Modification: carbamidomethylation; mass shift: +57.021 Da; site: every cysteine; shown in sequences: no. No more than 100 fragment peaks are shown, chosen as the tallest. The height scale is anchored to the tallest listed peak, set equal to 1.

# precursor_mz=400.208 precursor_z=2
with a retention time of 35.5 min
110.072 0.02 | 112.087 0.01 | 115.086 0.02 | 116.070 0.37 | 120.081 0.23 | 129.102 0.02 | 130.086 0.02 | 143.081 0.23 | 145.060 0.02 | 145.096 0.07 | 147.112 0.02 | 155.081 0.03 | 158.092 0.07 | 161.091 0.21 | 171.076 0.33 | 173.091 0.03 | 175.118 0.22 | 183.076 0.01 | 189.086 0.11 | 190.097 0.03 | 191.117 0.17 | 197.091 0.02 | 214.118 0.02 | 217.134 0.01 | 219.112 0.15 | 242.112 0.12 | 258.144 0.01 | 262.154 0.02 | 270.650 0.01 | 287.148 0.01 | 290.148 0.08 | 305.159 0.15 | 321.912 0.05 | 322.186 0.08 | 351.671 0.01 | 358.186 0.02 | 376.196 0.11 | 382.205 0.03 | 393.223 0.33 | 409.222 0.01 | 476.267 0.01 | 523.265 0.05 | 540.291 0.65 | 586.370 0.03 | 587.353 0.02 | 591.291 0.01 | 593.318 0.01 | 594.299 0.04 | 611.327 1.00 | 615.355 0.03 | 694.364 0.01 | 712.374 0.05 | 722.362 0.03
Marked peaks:
* 175.118 = y1
* 322.186 = y2
* 393.223 = y3
* 540.291 = y4
* 270.650 = y4++
* 611.327 = y5
* 712.374 = y6
* 189.086 = b2
* 158.092 = y1-NH3
* 305.159 = y2-NH3
* 376.196 = y3-NH3
* 523.265 = y4-NH3
* 594.299 = y5-NH3
* 694.364 = y6-H2O
* 171.076 = b2-H2O
* 242.112 = b3-H2O
* 161.091 = a2
* 145.096 = int. TA-CO
* 155.081 = int. TA-H2O
* 173.091 = int. TA
* 191.117 = int. AF-CO
* 219.112 = int. AF
* 290.148 = int. AFA
* 112.087 = imm R-NH3
* 120.081 = imm F
Peptide: STAFAFR
Chance of being right: 99%
Calculated monoisotopic mass: 798.4024 Da
Explained intensity: 80%
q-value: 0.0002
Protein match: Ryanodine receptor 2 (Ryr2, E9Q401)
Protein's organism: Mus musculus
Neutral mass: 798.401 Da

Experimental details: The sample was prepared from Mus musculus. The sample: material: heart. Proteins were cut into peptides with trypsin. Recorded on Q Exactive.